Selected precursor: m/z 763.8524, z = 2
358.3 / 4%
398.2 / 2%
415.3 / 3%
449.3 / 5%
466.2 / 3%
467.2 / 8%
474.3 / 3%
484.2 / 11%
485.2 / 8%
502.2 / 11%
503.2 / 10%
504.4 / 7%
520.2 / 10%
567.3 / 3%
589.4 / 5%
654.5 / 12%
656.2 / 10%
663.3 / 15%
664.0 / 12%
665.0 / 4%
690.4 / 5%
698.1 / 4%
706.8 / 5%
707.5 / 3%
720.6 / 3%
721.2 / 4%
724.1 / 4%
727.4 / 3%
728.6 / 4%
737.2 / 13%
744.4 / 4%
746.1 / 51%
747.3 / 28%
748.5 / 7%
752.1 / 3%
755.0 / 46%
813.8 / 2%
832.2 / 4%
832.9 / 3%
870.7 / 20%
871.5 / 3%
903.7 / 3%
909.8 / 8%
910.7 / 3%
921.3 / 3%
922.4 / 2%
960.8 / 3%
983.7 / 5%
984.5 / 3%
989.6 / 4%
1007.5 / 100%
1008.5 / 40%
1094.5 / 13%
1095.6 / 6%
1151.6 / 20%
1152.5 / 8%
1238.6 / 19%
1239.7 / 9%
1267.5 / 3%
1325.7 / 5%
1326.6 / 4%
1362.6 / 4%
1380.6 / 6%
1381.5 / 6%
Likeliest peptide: NSSSGSPYGTDDVIK (99%)
PTMs: none; Precursor mass error: +0.4 ppm; Bonds covered: 11 of 14; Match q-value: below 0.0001
Peak annotations: 1007.5 y9, 755.0 parent-18^2, 1008.5 y9 M+1, 1151.6 y11, 1238.6 y12, 663.3 y13^2, 1094.5 y10, 654.5 y13-18^2, 502.2 b6-18, 520.2 b6, 1239.7 y12 M+1, 1152.5 y11 M+1, 1381.5 b14 M+1, 1380.6 b14, 1095.6 y10 M+1, 690.4 y6, 706.8 y14^2, 589.4 y5, 1325.7 y13, 358.3 b4-18, 1362.6 b14-18, 1326.6 y13 M+1, 415.3 b5-18, 1267.5 b13, 474.3 y4, 921.3 b10-17

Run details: The study covers Bathymodiolus thermophilus and Bathymodiolus azoricus. Conditions of this sample: material: gill tissue. The digestion used trypsin. Expect fragment mass errors of up to 0.5 m/z.